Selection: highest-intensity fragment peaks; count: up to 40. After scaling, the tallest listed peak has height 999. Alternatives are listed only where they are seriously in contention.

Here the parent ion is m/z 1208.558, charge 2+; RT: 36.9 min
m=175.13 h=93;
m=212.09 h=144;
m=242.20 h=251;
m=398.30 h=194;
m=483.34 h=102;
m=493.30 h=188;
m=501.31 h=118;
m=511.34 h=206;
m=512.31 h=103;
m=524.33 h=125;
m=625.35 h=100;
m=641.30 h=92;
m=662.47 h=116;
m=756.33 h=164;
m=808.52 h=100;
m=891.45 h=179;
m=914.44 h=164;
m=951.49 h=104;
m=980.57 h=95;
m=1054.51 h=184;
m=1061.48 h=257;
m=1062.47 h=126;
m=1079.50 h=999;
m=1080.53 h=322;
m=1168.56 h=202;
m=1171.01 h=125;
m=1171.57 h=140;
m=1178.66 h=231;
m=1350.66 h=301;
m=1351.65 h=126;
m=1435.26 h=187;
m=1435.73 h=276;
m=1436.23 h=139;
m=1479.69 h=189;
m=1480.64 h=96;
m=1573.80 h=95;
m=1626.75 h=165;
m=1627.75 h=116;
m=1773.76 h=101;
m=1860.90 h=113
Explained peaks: 175.13 y1+ +R; 524.33 y4+ +SFD; 1079.50 y9+; 1178.66 y10+ +V; 1350.66 y12+ +GD; 1479.69 y13+ +E; 1626.75 y14+ +F; 1773.76 y15+ +F; 1860.90 y16+ +S; 242.20 b2+ +IQ; 1061.48 y9-H2O+; 625.35 b6-H2O+; 1080.53 y9+ isotope; 1351.65 y12+ isotope; 1480.64 y13+ isotope; 1627.75 y14+ isotope
First choice: IQVNTSFFEGDVPNSQESFDR [firm]
Backbone bonds with an ion: 10 of 20
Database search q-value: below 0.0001
Protein match: Endonuclease GajA/Old nuclease/RecF-like AAA domain-containing protein (Nmar_1398, A9A3N2)
Location: 150-170
Organism: Nitrosopumilus maritimus

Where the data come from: Biological source: Nitrosopumilus maritimus SCM1. The sample: strain: SCM1; material: whole cells; medium: trace metal clean medium with 1 mM ammonia. Digestion: trypsin. MS used: Orbitrap Fusion. Low-resolution MS/MS; allow 0.5 m/z on fragment masses.